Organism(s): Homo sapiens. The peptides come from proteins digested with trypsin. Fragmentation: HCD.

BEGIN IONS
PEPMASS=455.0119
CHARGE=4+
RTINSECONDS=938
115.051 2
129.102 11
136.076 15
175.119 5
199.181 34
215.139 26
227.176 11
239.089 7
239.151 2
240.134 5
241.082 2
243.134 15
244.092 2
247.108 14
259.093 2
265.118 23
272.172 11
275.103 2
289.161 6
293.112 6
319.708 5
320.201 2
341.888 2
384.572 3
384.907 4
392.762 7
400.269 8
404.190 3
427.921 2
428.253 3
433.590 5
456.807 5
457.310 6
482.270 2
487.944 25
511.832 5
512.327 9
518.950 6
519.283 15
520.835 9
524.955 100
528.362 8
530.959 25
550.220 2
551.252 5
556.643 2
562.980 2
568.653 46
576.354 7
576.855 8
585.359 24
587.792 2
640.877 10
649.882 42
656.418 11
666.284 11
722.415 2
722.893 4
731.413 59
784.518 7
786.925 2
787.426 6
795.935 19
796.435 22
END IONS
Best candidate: ILEYEEQKKQKKPR - 99%
Modified residues: none; Molecular formula: C81H137N23O24; Theoretical neutral mass: 1816.0207 Da; Error: -1.2 ppm; Explained intensity: 72%; Organism: Homo sapiens; Measured neutral mass: 1816.018 Da
Assignments: 731.413 is y11++, 568.653 is y13+++, 649.882 is y10++, 199.181 is a2+, 215.139 is int(LE-CO), 487.944 is y11+++, 530.959 is y12+++, 585.359 is y9++, 265.118 is int(EY-CO), 796.435 is y12++ iso1, 795.935 is y12++, 136.076 is imm Y, 243.134 is int(LE), 519.283 is b4+, 227.176 is b2+, 656.418 is y5+, 272.172 is y2+, 640.877 is y10-H2O++, 520.835 is y8++, 512.327 is y8-NH3++, 400.269 is y3+, 528.362 is y4+, 576.855 is y9-H2O++ iso1, 784.518 is y6+, 576.354 is y9-H2O++, 392.762 is y6++, 787.426 is y12-NH3++, 293.112 is int(EY), 457.310 is y7++ iso1, 456.807 is y7++, 433.590 is y10+++, 175.119 is y1+, 722.893 is y11-NH3++, 259.093 is int(EE), 275.103 is int(EY-H2O), 241.082 is int(EE-H2O), 786.925 is y12-H2O++, 320.201 is y5-NH3++